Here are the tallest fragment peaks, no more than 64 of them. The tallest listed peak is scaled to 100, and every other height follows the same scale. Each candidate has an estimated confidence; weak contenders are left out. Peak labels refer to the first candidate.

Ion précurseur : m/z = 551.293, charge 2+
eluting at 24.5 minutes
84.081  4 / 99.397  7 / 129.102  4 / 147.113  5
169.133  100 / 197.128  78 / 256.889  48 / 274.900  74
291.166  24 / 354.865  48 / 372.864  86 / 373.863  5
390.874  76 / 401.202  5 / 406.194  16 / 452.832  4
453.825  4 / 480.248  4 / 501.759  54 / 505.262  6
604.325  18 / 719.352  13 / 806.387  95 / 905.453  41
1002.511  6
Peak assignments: 147.11 is y1, 291.17 is y3, 406.19 is y4, 505.26 is y5, 604.33 is y6, 719.35 is y7, 806.39 is y8, 905.45 is y9, 1002.51 is y10, 501.76 is y10²⁺, 197.13 is b2, 129.10 is y1-H2O, 480.25 is b5-H2O, 169.13 is a2, 401.20 is internal VSDV, 84.08 is immonium K-NH3
Shortlist: {"VPVSDVVDGSK": 0.99}
Modifications: none
Elemental formula: C47H80N12O18
Theoretical neutral mass: 1100.5714 Da
Bonds covered: 9 of 10
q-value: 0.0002
Observed mass: 1100.571 Da
Residues the ladder does not order: G9-S10

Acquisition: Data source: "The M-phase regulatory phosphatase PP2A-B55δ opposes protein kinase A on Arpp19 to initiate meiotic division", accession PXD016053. The sample under study is from Xenopus laevis. Peptides were generated by digestion with trypsin. The data come from Q Exactive Plus.